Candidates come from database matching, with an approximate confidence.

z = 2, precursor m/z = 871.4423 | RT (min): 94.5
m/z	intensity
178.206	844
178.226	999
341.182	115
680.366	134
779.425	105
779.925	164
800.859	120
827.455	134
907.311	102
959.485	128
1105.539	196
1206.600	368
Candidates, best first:
#1 GFAFITFMFPEHAVK - high
Molecular formula: C86H120N18O19S
Calculated monoisotopic mass: 1740.8698 Da
Precursor error: +0.2 ppm
Share of listed intensity explained: 24%
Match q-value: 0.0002
Protein: Probable RNA-binding protein 19 (RBM19, Q9Y4C8)
Species: Homo sapiens
Observed mass: 1740.870 Da
Annotated peaks:
178.206	844	?
178.226	999	?
341.182	115	?
680.366	134	y6
779.425	105	?
779.925	164	?
800.859	120	?
827.455	134	y7
907.311	102	?
959.485	128	?
1105.539	196	y9
1206.600	368	y10

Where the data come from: Species sampled: Homo sapiens. Recorded for this sample: strain: HEK293T; material: cells; genotype: mysterin RING finger and RZ finger mutant (H4014N/H4509A) overexpression; extract: K-ε-GG ubiquitin remnant peptide enrichment. Enzymatic digestion was performed using trypsin. Spectra were recorded on Orbitrap Fusion Lumos using HCD fragmentation.